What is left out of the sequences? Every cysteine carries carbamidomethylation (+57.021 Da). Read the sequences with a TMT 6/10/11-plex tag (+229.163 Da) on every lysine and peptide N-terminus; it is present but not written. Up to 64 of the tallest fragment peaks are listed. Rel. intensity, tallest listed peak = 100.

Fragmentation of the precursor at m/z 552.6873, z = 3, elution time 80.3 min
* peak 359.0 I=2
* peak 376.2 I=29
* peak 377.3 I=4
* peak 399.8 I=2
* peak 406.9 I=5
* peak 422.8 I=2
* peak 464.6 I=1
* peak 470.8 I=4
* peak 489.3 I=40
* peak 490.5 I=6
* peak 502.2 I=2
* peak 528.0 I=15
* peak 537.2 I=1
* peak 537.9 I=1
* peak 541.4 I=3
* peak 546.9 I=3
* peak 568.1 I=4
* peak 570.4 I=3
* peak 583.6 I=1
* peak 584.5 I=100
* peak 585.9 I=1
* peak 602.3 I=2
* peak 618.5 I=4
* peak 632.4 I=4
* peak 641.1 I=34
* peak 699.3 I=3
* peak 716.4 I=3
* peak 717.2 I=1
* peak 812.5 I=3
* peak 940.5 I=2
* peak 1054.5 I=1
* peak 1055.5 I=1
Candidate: EGLLGLQNLLK
Confidence: 0.90
Modified residues: only the fixed ones
Calculated monoisotopic mass: 1655.0387 Da
Error: +0.8 ppm
Intensity explained: 87%
Bond coverage: 5 of 10
Residues the ladder does not order: E1-L6
Assigned peaks:
| m/z | ion |
|---|---|
| 376.2 | y1+ |
| 489.3 | y2+ |
| 602.3 | y3+ |
| 716.4 | y4+ |
| 812.5 | b6+ |
| 406.9 | b6++ |
| 940.5 | b7+ |
| 1054.5 | b8+ |
| 528.0 | b8++ |
| 584.5 | b9++ |
| 641.1 | b10++ |
| 546.9 | parent-H2O+++ |
| 377.3 | y1+ isotope |
| 490.5 | y2+ isotope |
| 717.2 | y4+ isotope |
| 1055.5 | b8+ isotope |

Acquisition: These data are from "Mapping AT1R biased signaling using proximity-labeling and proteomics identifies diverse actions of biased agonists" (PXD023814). The sample is from Homo sapiens. The proteins had been digested by trypsin. How were the ions fragmented? By CID. Low-resolution MS/MS; allow 0.5 m/z on fragment masses.